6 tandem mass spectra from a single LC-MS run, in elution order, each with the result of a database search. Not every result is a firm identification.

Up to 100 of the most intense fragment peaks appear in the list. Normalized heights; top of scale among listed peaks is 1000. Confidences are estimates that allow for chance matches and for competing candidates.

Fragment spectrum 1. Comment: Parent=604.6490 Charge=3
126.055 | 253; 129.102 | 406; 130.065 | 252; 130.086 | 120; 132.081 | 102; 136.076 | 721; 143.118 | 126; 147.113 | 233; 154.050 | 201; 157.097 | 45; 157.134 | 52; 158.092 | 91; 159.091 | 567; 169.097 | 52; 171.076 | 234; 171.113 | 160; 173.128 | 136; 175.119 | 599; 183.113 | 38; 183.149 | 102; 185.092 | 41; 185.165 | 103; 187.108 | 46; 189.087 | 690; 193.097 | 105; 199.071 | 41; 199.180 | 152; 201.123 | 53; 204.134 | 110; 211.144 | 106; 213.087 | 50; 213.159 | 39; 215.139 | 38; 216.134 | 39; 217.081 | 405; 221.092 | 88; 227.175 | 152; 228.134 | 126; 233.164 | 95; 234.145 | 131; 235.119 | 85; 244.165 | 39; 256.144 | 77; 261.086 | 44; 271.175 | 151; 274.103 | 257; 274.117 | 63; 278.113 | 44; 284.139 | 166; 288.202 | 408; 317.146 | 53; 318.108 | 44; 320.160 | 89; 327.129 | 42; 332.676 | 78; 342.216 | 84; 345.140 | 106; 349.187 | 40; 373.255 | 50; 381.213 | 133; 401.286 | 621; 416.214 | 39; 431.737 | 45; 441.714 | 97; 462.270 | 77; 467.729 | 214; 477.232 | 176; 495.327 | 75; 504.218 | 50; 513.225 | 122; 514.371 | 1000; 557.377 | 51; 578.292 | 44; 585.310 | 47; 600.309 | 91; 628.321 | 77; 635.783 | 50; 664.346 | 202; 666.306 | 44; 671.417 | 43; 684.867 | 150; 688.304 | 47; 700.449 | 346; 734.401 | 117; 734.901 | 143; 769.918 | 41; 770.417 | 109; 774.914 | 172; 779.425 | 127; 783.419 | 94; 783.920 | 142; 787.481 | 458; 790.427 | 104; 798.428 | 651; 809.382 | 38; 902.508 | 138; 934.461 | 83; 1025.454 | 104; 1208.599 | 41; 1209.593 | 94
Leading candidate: not identified

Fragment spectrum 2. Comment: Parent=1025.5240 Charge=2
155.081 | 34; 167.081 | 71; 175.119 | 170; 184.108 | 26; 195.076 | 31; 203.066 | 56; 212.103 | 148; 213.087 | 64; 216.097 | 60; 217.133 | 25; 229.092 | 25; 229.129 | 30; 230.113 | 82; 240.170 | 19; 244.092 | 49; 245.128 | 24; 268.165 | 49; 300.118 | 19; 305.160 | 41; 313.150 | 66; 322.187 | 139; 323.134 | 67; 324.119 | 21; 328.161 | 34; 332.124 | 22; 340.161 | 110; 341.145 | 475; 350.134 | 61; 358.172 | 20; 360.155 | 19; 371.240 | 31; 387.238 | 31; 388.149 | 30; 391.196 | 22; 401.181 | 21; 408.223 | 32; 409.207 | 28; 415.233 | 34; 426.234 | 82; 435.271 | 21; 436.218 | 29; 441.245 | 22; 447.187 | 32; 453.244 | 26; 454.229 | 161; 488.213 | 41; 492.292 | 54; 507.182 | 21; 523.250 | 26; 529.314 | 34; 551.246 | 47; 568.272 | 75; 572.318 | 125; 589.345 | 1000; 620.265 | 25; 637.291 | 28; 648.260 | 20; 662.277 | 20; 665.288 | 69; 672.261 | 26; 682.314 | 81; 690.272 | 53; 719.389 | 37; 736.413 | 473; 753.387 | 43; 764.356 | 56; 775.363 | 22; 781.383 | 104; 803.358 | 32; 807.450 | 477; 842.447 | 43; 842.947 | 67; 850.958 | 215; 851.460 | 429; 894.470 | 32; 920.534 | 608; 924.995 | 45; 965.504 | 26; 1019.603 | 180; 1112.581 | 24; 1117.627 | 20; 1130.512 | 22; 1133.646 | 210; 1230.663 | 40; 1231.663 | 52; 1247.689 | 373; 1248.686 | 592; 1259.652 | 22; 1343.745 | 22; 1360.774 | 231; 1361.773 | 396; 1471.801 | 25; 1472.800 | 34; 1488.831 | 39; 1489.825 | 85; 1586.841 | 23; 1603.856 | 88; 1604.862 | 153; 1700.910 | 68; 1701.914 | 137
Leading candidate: SDFPNQ[Deamidated]INNVLAFPGIFR
Certainty: 70%
Also possible: SDFPN[Deamidated]QINNVLAFPGIFR (confidence 30%)
Localization is not certain.
Matched peaks, assuming the first: 175.12 y1 | 322.19 y2 | 435.27 y3 | 492.29 y4 | 589.35 y5 | 736.41 y6 | 807.45 y7 | 920.53 y8 | 1019.60 y9 | 1133.65 y10 | 1247.69 y11 | 1360.77 y12 | 1489.83 y13 | 1603.86 y14 | 1700.91 y15 | 850.96 y15++ | 203.07 b2 | 350.13 b3 | 447.19 b4 | 690.27 b6 | 803.36 b7 | 1130.51 b10 | 305.16 y2-NH3 | 572.32 y5-NH3 | 719.39 y6-NH3 | 1230.66 y11-NH3 | 1343.75 y12-NH3 | 1472.80 y13-NH3 | 1586.84 y14-NH3 | 842.45 y15-NH3++ | 332.12 b3-H2O | 672.26 b6-H2O | 662.28 a6 | 775.36 a7 | 155.08 PG internal | 184.11 PN-CO internal | 212.10 PN internal | 216.10 NQ[Deamidated]-CO internal | 217.13 FP-CO internal | 229.09 NN internal | 244.09 NQ[Deamidated] internal | 245.13 FP internal | 268.17 PGI internal | 328.16 NNV internal | 341.15 PNQ[Deamidated] internal | 360.16 DFP internal | 415.23 FPGI internal | 441.25 INNV internal | 454.23 PNQ[Deamidated]I internal | 488.21 FPNQ[Deamidated] internal | 568.27 PNQ[Deamidated]IN internal | 682.31 PNQ[Deamidated]INN internal | 842.95 y15-NH3++ 13C | 851.46 y15++ 13C | 1231.66 y11-NH3 13C | 1604.86 y14 13C | 1701.91 y15 13C

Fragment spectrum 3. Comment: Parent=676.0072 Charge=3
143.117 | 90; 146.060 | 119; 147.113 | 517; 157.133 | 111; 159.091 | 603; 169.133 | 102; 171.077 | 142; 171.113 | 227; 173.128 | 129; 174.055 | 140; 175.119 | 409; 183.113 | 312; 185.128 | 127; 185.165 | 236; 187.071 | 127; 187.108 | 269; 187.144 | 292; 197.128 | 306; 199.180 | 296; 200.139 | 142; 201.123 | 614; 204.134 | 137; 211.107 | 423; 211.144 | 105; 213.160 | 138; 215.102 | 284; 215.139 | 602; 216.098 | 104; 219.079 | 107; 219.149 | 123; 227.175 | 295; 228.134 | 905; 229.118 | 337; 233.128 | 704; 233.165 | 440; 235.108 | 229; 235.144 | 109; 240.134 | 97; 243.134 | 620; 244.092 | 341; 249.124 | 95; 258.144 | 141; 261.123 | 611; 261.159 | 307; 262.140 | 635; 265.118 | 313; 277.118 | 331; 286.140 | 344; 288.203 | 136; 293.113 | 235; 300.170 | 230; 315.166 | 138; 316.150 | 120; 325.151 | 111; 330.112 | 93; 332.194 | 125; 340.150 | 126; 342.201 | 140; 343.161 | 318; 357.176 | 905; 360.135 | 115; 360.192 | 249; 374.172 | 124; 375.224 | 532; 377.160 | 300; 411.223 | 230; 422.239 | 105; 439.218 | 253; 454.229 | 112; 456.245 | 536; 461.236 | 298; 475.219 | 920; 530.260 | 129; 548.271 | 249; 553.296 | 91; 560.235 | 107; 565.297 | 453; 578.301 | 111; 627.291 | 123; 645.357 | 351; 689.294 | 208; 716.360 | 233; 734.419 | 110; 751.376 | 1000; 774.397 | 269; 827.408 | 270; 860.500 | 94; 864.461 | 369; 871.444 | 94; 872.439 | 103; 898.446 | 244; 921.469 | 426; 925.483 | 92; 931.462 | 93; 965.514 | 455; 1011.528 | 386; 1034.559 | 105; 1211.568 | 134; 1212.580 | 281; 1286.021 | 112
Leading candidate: LNEVPYVDMTLWW[Trp->Kynurenin]LDK
Certainty: 90%
Chemical formula: C95H140N20O27S
Intensity explained: 37%
Matched peaks: 147.11 y1 | 262.14 y2 | 375.22 y3 | 565.30 y4 | 751.38 y5 | 864.46 y6 | 965.51 y7 | 1211.57 y9 | 228.13 b2 | 357.18 b3 | 456.25 b4 | 553.30 b5 | 716.36 b6 | 548.27 y4-NH3 | 211.11 b2-NH3 | 340.15 b3-NH3 | 439.22 b4-NH3 | 200.14 a2 | 325.15 NEV-H2O internal | 343.16 NEV internal | 360.19 VPY internal | 475.22 PYVD internal | 159.09 Imm-W

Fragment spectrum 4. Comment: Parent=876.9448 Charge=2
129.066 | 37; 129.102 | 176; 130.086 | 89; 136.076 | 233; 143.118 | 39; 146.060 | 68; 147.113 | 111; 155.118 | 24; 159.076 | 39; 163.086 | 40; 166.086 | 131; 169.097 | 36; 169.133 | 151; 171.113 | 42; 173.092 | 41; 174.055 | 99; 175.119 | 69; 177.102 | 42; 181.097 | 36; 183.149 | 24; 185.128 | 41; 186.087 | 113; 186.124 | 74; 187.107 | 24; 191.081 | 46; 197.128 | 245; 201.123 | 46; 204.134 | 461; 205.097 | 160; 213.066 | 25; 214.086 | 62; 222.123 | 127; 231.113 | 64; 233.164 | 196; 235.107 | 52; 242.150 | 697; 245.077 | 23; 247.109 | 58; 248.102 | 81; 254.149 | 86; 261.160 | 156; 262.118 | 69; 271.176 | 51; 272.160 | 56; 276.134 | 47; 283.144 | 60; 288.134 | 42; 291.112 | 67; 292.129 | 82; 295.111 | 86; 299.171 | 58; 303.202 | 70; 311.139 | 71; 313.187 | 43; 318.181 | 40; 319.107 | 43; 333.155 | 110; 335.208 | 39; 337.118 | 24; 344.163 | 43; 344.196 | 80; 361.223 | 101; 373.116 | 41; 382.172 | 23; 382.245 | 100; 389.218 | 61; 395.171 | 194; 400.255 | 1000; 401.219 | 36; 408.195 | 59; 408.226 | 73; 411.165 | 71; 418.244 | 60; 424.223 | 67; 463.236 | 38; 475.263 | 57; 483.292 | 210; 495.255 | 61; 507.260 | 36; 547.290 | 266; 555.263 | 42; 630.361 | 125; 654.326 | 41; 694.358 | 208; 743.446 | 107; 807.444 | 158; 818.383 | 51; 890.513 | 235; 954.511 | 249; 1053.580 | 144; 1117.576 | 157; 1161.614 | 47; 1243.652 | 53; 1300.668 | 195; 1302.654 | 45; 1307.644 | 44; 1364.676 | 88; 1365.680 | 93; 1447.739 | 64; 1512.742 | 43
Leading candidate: GALFGW[Trp->Kynurenin]YFLFM[Oxidation]PVGK
Certainty: 90%
Chemical formula: C88H121N17O19S
Intensity explained: 62%
Matched peaks: 147.11 y1 | 204.13 y2 | 303.20 y3 | 400.26 y4 | 547.29 y5 | 694.36 y6 | 807.44 y7 | 954.51 y8 | 1117.58 y9 | 1307.64 y10 | 654.33 y10++ | 1364.68 y11 | 129.07 b2 | 242.15 b3 | 389.22 b4 | 129.10 y1-H2O | 130.09 y1-NH3 | 186.12 y2-H2O | 187.11 y2-NH3 | 382.25 y4-H2O | 483.29 y5-CH4SO | 630.36 y6-CH4SO | 743.45 y7-CH4SO | 890.51 y8-CH4SO | 1053.58 y9-CH4SO | 1243.65 y10-CH4SO | 1300.67 y11-CH4SO | 1447.74 y12-CH4SO | 361.22 a4 | 254.15 PVG internal | 318.18 LFG internal | 344.16 M[Oxidation]PV internal | 395.17 FGW[Trp->Kynurenin] internal | 408.20 LFM[Oxidation] internal | 408.23 FLF internal | 411.17 GW[Trp->Kynurenin]Y internal | 424.22 YFL internal | 555.26 FLFM[Oxidation] internal | 136.08 Imm-Y | 1365.68 y11 13C

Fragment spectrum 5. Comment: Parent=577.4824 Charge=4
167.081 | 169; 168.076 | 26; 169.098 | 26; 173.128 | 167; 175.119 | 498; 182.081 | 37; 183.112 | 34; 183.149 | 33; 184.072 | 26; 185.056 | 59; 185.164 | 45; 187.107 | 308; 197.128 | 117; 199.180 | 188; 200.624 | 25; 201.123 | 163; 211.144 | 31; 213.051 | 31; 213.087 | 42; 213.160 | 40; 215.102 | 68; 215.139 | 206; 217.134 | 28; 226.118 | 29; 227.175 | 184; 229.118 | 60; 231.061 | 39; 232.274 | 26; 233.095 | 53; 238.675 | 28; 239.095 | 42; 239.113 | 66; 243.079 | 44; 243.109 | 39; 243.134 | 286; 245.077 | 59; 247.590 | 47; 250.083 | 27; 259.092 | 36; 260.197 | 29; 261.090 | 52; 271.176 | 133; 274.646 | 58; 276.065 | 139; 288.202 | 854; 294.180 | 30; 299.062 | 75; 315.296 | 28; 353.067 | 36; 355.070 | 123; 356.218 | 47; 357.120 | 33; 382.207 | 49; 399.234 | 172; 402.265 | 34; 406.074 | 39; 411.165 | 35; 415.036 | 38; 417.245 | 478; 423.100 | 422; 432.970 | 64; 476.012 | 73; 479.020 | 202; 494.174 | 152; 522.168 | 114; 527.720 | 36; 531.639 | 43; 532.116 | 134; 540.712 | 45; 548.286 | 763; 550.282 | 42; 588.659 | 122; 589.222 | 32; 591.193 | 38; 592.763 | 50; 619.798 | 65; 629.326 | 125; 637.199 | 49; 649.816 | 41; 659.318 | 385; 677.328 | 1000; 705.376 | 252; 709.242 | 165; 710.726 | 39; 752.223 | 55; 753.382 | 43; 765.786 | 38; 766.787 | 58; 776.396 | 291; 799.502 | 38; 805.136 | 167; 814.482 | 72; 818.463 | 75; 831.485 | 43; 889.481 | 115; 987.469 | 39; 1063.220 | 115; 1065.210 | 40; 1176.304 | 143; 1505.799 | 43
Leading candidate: C[Carbamidomethyl]DM[Oxidation]VDDEELLELVEMEIR plus an iron(III) ion in place of three protons (+52.911 Da), site not determined
Certainty: 90%
Matched peaks: 175.12 y1 | 288.20 y2 | 417.25 y3 | 548.29 y4 | 274.65 y4++ | 677.33 y5 | 776.40 y6 | 889.48 y7 | 276.07 b2 | 423.10 b3 | 522.17 b4 | 637.20 b5 | 805.14 b6 | 1063.22 b8 | 1176.30 b9 | 271.18 y2-NH3 | 399.23 y3-H2O | 659.32 y5-H2O | 494.17 a4 | 185.16 LV-CO internal | 187.11 VD-CO internal | 199.18 LL-CO internal | 201.12 VE-CO internal | 213.16 LV internal | 215.10 VD internal | 215.14 EL-CO internal | 227.18 LL internal | 229.12 VE internal | 233.10 EM-CO internal | 243.08 EM-H2O internal | 243.13 EL internal | 259.09 EE internal | 261.09 EM internal | 356.22 ELL internal

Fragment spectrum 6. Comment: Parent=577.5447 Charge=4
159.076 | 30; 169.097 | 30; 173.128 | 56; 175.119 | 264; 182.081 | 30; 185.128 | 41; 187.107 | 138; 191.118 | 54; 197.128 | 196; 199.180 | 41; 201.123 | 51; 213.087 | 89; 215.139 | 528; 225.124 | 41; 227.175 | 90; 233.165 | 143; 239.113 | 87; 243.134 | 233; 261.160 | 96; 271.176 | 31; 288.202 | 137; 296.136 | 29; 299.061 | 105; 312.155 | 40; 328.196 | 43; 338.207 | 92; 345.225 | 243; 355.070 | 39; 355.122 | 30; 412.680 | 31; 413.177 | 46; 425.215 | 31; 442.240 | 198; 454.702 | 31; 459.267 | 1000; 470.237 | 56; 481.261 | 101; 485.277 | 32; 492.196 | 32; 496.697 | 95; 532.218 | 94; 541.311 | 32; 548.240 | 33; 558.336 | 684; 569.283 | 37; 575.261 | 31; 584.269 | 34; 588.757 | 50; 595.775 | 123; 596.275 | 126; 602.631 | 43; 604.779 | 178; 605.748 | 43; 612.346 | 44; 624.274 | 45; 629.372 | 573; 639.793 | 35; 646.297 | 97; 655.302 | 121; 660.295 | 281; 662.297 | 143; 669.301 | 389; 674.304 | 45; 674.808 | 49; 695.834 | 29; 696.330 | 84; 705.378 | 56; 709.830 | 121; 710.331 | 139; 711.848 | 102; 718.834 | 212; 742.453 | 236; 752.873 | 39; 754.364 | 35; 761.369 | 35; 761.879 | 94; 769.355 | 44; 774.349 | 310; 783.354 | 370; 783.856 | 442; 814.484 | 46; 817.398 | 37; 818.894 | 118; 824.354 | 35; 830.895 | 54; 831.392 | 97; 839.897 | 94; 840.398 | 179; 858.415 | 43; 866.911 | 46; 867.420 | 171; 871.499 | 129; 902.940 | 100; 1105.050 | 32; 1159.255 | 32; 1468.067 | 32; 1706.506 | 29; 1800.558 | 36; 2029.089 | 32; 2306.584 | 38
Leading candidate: EILFAPDVVGEEVELAVNGLR plus a calcium ion in place of two protons (+37.947 Da), site not determined
Certainty: 90%
Matched peaks: 175.12 y1 | 288.20 y2 | 345.23 y3 | 459.27 y4 | 558.34 y5 | 629.37 y6 | 742.45 y7 | 871.50 y8 | 569.28 y10++ | 711.85 y13++ | 818.89 y15++ | 867.42 y16++ | 902.94 y17++ | 243.13 b2 | 271.18 y2-NH3 | 328.20 y3-NH3 | 442.24 y4-NH3 | 541.31 y5-NH3 | 612.35 y6-NH3 | 752.87 y14-NH3++ | 858.42 y16-H2O++ | 225.12 b2-H2O | 338.21 b3-H2O | 485.28 b4-H2O | 215.14 a2 | 169.10 AP internal | 185.13 LA internal | 199.18 IL-CO internal | 213.09 PD internal | 227.18 IL internal | 233.17 LF-CO internal | 261.16 LF internal | 312.16 PDV internal

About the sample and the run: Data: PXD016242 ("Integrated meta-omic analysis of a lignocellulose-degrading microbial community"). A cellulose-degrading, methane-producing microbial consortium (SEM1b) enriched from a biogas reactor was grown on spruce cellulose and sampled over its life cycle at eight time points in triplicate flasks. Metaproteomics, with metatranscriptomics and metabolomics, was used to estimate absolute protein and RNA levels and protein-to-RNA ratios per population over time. Recorded for this sample: organism: SEM1b microbial consortium (Ruminiclostridium thermocellum, Coprothermobacter proteolyticus, Methanothermobacter thermautotrophicus and others); material: cells from culture; medium: spruce cellulose medium; time: 13 h. Cleaved with trypsin. Spectra from Q Exactive, fragmentation method HCD.